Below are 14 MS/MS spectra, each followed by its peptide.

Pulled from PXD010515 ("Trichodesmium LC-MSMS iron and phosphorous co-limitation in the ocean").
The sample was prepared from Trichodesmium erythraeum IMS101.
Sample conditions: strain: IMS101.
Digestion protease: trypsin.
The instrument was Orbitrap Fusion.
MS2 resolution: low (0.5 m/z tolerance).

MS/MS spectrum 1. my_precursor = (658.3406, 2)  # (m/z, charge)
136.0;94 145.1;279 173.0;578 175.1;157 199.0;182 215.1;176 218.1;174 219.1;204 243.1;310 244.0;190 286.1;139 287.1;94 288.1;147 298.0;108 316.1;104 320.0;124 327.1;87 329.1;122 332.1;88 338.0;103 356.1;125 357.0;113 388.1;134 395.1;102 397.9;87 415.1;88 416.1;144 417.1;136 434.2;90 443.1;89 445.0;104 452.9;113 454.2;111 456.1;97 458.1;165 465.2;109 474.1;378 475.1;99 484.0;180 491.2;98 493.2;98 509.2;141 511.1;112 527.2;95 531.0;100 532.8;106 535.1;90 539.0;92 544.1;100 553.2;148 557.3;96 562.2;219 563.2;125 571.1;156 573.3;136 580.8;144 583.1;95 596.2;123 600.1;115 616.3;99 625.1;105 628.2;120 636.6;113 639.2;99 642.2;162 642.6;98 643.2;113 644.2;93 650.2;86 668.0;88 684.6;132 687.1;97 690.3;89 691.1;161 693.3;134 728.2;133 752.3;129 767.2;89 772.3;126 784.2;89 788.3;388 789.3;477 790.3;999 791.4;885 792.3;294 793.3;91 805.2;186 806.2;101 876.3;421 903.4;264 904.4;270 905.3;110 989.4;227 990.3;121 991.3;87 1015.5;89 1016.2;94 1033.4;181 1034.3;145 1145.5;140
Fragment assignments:
218.1 → y2 +AK
562.2 → y5 +NTE
788.3 → y7 +PE
173.0 → b2 +TA
286.1 → b3 +I
415.1 → b4 +E
145.1 → a2
Peptide call: TAIELPENTEAK
Chance of being right: 0.90

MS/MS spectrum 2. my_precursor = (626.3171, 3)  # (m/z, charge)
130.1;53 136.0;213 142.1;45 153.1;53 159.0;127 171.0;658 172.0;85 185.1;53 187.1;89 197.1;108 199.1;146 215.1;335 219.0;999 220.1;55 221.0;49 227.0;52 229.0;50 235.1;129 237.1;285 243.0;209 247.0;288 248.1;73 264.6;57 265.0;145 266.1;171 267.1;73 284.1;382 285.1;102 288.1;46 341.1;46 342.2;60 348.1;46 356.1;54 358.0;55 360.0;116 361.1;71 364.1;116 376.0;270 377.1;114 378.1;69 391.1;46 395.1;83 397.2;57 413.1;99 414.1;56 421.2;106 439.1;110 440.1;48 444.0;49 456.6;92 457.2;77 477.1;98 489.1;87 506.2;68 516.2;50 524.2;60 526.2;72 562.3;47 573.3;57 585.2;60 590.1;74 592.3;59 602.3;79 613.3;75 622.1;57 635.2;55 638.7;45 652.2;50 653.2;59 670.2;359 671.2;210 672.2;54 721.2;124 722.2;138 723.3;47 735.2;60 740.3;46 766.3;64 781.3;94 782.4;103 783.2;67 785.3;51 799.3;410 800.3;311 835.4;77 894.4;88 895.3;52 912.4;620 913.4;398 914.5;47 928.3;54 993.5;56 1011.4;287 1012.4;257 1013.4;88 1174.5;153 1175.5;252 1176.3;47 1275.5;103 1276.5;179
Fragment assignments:
284.1 → y2 +HK
413.1 → y3 +E
526.2 → y4 +L
613.3 → y5 +S
670.2 → y6 +G
799.3 → y7 +E
912.4 → y8 +L
456.6 → y8^2
1011.4 → y9 +V
506.2 → y9^2
1174.5 → y10 +Y
1275.5 → y11 +T
247.0 → b2 +DM
376.0 → b3 +E
489.1 → b4 +I
602.3 → b5 +I
266.1 → y2-18
395.1 → y3-18
652.2 → y6-18
653.2 → y6-17
781.3 → y7-18
782.4 → y7-17
894.4 → y8-18
993.5 → y9-18
229.0 → b2-18
358.0 → b3-18
219.0 → a2
136.0 → imm. Y
783.2 → y7-17 iso1
913.4 → y8 iso1
Peptide call: DMEIITYVLEGSLEHK
Chance of being right: 0.99

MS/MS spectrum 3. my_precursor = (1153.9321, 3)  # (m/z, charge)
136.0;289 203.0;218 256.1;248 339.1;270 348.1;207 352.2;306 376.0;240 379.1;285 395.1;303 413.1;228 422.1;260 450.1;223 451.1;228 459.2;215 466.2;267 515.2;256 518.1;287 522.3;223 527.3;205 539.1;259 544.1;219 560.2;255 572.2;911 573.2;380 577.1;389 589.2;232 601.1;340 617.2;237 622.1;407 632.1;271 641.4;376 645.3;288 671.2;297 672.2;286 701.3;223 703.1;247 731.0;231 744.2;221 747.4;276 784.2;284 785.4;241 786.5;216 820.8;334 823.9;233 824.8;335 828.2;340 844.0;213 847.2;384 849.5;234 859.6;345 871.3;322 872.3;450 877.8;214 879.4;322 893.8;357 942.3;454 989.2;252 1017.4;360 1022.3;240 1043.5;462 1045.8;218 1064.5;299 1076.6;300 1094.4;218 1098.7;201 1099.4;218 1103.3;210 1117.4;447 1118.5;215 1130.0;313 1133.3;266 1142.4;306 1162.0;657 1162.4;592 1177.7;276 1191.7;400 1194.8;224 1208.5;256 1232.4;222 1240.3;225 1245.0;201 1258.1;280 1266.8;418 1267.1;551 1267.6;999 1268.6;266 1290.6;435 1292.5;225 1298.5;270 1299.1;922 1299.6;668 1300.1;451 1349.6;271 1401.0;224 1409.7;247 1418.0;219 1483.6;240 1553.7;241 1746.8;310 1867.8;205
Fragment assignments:
515.2 → y5
572.2 → y6 +G
671.2 → y7 +V
784.2 → y8 +L
871.3 → y9 +S
942.3 → y10 +A
1043.5 → y11 +T
522.3 → y11^2
1142.4 → y12 +V
1130.0 → y22^2
1299.1 → y26^2
376.0 → b3-18
203.0 → a2
136.0 → imm. Y
573.2 → y6 iso1
Peptide call: ETYNSLGVPIGATVQAIQAM(ox)KEVTASLVGPDAGR
Chance of being right: 0.90

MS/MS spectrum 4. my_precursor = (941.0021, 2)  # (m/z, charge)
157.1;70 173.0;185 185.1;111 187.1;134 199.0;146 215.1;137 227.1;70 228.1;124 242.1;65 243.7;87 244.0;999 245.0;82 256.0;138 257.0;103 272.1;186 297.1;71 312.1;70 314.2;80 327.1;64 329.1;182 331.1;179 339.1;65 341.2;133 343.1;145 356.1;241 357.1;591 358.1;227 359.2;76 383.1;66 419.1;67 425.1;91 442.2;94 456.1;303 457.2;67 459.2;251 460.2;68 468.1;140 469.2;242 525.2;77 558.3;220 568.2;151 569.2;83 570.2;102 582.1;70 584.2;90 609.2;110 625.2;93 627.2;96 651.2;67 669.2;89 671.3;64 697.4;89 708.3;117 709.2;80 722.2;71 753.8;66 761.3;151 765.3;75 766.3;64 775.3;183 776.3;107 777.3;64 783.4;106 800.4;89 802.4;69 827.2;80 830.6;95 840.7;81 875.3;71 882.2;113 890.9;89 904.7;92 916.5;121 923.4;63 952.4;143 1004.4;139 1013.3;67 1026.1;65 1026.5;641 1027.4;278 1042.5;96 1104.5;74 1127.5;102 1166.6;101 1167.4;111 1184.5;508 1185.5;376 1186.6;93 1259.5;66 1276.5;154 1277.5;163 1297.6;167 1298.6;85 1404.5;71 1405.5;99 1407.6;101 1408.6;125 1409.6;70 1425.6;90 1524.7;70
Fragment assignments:
358.1 → y3 +NPK
459.2 → y4 +T
558.3 → y5 +V
671.3 → y6 +L
800.4 → y7 +E
1026.5 → y9 +PE
1127.5 → y10 +T
1184.5 → y11 +G
1297.6 → y12 +L
1425.6 → y13 +Q
1524.7 → y14 +V
173.0 → b2 +DG
357.1 → b4 +AI
456.1 → b5 +V
584.2 → b6 +Q
697.4 → b7 +L
952.4 → b10 +GTP
227.1 → y2-17
442.2 → y4-17
783.4 → y7-17
1166.6 → y11-18
1408.6 → y13-17
753.8 → y14-18^2
339.1 → b4-18
1404.5 → b14-18
329.1 → a4
669.2 → a7
244.0 → b3 or y2
359.2 → y3 iso1
457.2 → b5 iso1
460.2 → y4 iso1
1027.4 → y9 iso1
1185.5 → y11 iso1
1298.6 → y12 iso1
1409.6 → y13-17 iso1
Peptide call: DGAIVQLGTPEELVTNPK
Chance of being right: 0.99

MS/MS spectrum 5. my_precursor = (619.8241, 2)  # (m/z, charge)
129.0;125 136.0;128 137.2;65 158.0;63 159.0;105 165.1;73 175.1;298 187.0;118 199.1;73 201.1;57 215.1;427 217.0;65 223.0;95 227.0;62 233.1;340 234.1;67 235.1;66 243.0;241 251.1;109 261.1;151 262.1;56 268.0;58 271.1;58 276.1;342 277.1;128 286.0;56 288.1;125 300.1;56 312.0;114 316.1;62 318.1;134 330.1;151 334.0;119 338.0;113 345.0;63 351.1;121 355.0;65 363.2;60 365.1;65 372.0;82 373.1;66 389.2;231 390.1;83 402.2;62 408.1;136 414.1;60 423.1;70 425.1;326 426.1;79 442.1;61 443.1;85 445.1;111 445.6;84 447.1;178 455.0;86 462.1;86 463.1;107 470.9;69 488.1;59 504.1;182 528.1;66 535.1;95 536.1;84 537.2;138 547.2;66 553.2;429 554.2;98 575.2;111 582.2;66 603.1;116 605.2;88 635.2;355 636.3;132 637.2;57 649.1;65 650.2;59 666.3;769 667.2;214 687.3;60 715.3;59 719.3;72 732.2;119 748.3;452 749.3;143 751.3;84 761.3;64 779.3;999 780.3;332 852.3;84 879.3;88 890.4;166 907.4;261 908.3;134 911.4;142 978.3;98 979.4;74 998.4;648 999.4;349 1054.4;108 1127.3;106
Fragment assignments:
318.1 → y4
447.1 → y5 +E
603.1 → y7 +GV
732.2 → y8 +E
879.3 → y9 +F
129.0 → y1-18
187.0 → y2-17
300.1 → y4-18
528.1 → y6-18
715.3 → y8-17
233.1 → a2
243.0 → b2-18 or y3-18
261.1 → y3 or b2
978.3 → y10 or b9
Peptide call: FIVFEGVEGGGK
Chance of being right: 0.90

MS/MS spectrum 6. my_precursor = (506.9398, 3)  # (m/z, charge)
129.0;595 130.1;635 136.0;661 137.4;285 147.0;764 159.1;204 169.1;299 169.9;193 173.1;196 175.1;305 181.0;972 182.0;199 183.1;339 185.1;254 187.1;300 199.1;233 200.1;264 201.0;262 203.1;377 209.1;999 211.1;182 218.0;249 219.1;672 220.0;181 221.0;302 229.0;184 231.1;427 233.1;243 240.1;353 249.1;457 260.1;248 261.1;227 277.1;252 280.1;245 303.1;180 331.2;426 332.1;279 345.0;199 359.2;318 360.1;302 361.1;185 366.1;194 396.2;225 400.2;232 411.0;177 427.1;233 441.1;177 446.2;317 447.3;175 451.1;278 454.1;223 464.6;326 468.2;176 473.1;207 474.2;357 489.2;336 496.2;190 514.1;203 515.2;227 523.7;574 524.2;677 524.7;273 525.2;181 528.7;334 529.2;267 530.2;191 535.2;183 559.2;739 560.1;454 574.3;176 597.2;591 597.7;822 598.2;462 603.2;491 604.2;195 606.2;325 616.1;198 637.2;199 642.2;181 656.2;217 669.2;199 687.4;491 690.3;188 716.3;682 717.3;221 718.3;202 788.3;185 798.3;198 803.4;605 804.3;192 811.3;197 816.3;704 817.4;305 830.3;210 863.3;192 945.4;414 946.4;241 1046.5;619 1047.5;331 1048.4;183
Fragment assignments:
147.0 → y1 +K
218.0 → y2 +A
331.2 → y3 +L
446.2 → y4 +D
559.2 → y5 +L
280.1 → y5^2
687.4 → y6 +K
816.3 → y7 +E
945.4 → y8 +E
1046.5 → y9 +T
524.2 → y9^2
597.7 → y10^2 +F
574.3 → b5
200.1 → y2-18
209.1 → b2-18
199.1 → a2
473.1 → b4 or y8^2
817.4 → y7 iso1
946.4 → y8 iso1
1047.5 → y9 iso1
Peptide call: EPVFTEEKLDLAK
Chance of being right: 0.99

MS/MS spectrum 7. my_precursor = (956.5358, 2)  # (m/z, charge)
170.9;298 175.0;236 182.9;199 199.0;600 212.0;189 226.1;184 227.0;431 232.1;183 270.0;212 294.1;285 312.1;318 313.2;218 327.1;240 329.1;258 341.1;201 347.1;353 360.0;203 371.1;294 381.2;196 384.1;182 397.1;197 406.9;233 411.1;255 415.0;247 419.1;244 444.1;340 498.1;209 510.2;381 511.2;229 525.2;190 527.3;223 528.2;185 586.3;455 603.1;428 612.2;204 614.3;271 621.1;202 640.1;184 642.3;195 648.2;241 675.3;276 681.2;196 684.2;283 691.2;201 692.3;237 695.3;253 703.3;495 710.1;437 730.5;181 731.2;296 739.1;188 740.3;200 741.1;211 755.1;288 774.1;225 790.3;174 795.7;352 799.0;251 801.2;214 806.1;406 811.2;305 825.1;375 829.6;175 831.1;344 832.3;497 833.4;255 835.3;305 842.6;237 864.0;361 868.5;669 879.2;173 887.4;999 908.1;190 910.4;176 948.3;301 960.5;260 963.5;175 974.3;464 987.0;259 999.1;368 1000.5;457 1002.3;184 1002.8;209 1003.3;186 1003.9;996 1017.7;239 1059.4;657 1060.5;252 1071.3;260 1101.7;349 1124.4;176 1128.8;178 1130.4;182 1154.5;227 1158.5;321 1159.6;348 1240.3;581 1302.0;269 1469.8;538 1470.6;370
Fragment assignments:
347.1 → y3 +SLK
703.3 → y7
832.3 → y8 +E
960.5 → y9 +Q
1059.4 → y10 +V
1158.5 → y11 +V
1469.8 → y14 +PTL
227.0 → b2 +IL
329.1 → y3-18
835.3 → b8-18
199.0 → a2
833.4 → y8 iso1
1060.5 → y10 iso1
Peptide call: ILTDPTLVVQEGEVASLK
Chance of being right: 0.90

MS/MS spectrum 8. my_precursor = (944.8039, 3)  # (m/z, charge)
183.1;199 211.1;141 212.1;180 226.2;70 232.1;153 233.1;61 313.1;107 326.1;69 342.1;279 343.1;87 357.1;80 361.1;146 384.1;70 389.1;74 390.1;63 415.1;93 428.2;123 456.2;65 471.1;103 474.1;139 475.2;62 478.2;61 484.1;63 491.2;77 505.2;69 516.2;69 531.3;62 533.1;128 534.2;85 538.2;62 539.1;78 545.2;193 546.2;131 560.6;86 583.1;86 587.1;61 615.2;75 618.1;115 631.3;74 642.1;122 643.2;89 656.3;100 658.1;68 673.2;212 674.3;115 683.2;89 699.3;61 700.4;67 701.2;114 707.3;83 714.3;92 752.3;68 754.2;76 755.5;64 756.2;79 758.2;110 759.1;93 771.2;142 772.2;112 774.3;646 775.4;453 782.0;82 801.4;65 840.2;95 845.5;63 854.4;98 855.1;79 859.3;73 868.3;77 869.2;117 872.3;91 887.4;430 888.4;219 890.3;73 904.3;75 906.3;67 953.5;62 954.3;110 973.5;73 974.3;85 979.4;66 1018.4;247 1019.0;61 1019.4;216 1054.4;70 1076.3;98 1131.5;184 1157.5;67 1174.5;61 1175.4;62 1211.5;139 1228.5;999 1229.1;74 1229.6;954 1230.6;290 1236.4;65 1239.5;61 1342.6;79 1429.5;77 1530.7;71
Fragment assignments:
232.1 → y2 +GR
361.1 → y3 +E
474.1 → y4 +I
545.2 → y5 +A
673.2 → y6 +Q
774.3 → y7 +T
887.4 → y8 +L
1018.4 → y9 +M
1131.5 → y10 +L
1228.5 → y11 +P
533.1 → b5
1174.5 → b12
973.5 → b19^2
456.2 → y4-18
656.3 → y6-17
1211.5 → y11-17
415.1 → b4-17
516.2 → b5-17
699.3 → b7-18
904.3 → b9-17
505.2 → a5
674.3 → y6 iso1
888.4 → y8 iso1
Peptide call: GYPNTPSGM(ox)PGVETSLPLMLTQAIEGR
Chance of being right: 0.90

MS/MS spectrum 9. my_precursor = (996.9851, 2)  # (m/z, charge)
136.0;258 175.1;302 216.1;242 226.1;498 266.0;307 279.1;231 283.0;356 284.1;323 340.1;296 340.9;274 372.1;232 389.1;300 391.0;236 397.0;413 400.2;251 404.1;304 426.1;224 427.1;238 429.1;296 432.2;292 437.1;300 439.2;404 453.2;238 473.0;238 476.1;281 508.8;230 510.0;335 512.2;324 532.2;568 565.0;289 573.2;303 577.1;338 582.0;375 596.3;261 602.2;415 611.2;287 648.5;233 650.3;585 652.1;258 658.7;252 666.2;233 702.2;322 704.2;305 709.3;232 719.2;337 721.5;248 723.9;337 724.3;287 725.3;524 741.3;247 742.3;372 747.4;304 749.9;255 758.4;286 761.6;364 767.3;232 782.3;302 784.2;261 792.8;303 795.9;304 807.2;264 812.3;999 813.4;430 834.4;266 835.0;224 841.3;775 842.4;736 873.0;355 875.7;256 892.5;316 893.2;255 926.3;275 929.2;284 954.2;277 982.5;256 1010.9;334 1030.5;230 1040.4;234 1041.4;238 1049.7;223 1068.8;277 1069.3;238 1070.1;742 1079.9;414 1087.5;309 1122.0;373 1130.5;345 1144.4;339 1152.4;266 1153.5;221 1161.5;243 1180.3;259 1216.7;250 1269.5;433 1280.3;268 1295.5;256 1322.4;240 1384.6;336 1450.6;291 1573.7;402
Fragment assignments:
175.1 → y1 +R
841.3 → y7
1069.3 → y9 +LD
1269.5 → y11 +AE
1384.6 → y12 +D
397.0 → b3 +(pyro)-QRE
724.3 → b6 +VID
1152.4 → b10
1280.3 → b12 +AG
767.3 → a7
136.0 → imm. Y
1153.5 → b10 iso1
Peptide call: (pyro)-QREVIDAELDAGEYFVR
Chance of being right: 0.90

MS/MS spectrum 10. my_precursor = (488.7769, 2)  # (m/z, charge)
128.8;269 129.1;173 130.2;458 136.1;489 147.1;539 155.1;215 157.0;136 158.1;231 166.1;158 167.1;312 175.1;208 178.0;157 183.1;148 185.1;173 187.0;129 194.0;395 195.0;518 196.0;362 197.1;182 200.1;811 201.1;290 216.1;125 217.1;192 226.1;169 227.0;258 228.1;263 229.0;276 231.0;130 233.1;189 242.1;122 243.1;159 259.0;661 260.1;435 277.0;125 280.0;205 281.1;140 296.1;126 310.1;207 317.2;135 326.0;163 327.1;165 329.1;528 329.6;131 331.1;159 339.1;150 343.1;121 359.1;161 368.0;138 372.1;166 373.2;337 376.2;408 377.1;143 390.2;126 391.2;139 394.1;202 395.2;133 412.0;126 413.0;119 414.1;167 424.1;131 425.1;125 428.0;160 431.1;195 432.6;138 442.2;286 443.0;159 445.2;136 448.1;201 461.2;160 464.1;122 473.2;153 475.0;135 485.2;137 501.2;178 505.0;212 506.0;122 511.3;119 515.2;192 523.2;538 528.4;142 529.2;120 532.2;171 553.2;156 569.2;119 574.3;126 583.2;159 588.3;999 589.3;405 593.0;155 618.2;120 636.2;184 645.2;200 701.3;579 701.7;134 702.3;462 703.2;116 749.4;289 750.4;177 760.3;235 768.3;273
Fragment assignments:
147.1 → y1 +K
442.2 → b4
183.1 → b2-18
296.1 → b3-18
Peptide call: EALQFQLK
Chance of being right: 0.90

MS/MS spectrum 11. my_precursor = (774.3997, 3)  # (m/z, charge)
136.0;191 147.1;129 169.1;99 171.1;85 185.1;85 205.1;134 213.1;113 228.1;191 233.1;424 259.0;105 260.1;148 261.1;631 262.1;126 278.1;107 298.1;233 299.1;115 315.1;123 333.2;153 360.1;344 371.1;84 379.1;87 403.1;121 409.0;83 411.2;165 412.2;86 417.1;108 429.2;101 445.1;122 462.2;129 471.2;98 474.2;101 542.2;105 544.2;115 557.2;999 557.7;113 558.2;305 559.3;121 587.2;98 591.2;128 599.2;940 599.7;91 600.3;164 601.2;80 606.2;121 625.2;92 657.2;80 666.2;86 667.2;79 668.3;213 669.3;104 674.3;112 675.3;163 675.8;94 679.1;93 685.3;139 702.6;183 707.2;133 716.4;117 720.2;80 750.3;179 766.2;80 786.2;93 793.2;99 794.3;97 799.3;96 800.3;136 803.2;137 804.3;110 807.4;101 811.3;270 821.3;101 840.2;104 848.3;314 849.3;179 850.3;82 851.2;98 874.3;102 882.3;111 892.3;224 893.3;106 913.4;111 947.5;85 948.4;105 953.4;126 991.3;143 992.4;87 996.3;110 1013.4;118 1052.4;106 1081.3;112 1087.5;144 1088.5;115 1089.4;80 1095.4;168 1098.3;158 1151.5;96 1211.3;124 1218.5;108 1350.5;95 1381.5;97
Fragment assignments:
147.1 → y1 +K
260.1 → y2 +I
557.2 → y5 +PAE
685.3 → y6 +Q
848.3 → y7 +Y
947.5 → y8 +V
1151.5 → y10 +GM(ox)
675.3 → y12^2 +PT
261.1 → b2 +LF
360.1 → b3 +V
587.2 → b5 +LN
674.3 → b6 +S
668.3 → y6-17
233.1 → a2
136.0 → imm. Y
669.3 → y6-17 iso1
849.3 → y7 iso1
Peptide call: LFVLNSPSNPTGM(ox)VYQPAEIK
Chance of being right: 0.99

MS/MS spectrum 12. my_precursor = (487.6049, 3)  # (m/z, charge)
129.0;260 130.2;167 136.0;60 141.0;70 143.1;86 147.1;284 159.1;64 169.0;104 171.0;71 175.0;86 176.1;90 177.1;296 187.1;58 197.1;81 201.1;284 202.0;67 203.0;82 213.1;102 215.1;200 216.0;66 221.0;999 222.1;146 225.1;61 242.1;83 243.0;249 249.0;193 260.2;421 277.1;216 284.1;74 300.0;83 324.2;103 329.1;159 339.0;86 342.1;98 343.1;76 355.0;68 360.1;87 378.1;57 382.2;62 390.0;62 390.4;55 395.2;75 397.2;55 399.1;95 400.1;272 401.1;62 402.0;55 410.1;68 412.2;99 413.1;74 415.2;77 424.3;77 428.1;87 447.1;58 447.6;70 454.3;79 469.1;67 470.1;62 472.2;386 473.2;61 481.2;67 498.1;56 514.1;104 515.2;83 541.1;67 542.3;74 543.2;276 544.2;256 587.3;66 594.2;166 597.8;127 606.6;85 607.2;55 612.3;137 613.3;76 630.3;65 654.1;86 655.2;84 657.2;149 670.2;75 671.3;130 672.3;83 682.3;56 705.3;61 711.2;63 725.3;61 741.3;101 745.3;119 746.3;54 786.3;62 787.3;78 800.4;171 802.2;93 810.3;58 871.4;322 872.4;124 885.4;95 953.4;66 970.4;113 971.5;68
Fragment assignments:
147.1 → y1 +K
260.2 → y2 +I
472.2 → y4 +PD
543.2 → y5 +A
800.4 → y7 +EK
871.4 → y8 +A
542.3 → y10^2 +LV
249.0 → b2 +TF
378.1 → b3 +E
129.0 → y1-18
242.1 → y2-18
360.1 → b3-18
221.0 → a2
671.3 → y6 or y12-18^2
872.4 → y8 iso1
Peptide call: TFELVAEKAPDIK
Chance of being right: 0.99

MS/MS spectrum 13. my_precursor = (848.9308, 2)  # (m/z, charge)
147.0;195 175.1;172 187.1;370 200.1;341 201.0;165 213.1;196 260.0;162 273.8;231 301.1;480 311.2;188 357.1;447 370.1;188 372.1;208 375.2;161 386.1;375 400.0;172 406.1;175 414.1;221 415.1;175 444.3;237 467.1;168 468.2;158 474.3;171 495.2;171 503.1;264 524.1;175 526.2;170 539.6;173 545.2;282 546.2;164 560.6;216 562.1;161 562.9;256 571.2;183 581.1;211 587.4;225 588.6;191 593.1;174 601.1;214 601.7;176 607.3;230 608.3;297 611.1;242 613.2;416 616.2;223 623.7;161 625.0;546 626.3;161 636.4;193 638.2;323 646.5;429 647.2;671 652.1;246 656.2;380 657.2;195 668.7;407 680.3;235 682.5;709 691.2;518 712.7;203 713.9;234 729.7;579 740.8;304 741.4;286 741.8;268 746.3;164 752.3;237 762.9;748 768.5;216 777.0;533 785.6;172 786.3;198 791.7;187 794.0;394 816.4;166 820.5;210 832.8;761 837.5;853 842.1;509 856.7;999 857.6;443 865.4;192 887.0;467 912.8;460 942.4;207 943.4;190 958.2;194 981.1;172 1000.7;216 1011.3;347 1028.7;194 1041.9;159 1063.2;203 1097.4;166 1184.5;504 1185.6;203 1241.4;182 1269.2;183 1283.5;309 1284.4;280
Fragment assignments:
147.0 → y1 +K
260.0 → y2 +I
357.1 → y3 +P
545.2 → y5 +ST
1097.4 → y9
1184.5 → y10 +S
1283.5 → y11 +V
820.5 → y14^2 +ENI
187.1 → b2 +GE
301.1 → b3 +N
414.1 → b4 +I
495.2 → b5-18
1185.6 → y10 iso1
1284.4 → y11 iso1
Peptide call: GENIVSFNYQSTPIK
Chance of being right: 0.90

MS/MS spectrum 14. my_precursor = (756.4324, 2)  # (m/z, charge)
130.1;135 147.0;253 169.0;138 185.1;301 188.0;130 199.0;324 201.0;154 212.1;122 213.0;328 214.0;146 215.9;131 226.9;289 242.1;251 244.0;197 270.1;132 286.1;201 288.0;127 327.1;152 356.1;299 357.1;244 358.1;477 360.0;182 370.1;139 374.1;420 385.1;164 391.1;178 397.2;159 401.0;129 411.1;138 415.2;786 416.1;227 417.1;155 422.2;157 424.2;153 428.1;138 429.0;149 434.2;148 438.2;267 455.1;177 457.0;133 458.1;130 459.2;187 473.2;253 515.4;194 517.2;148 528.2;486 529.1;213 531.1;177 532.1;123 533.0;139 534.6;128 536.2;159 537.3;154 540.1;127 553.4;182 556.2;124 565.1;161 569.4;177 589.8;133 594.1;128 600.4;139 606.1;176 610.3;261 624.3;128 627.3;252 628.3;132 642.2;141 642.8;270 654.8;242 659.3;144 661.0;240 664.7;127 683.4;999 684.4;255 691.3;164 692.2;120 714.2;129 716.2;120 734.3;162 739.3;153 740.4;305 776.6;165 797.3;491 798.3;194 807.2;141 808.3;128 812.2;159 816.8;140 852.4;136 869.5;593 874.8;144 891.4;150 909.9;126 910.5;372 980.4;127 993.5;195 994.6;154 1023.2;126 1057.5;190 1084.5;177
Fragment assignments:
147.0 → y1 +K
374.1 → y3 +QV
473.2 → y4 +V
683.4 → y6 +PL
869.5 → y7 +W
1084.5 → y9 +SQ
213.0 → b2 +IV
327.1 → b3 +N
428.1 → b4 +T
356.1 → y3-18
852.4 → y7-17
411.1 → b4-17
185.1 → a2
684.4 → y6 iso1
Peptide call: IVNTSQWPLVQVK
Chance of being right: 0.99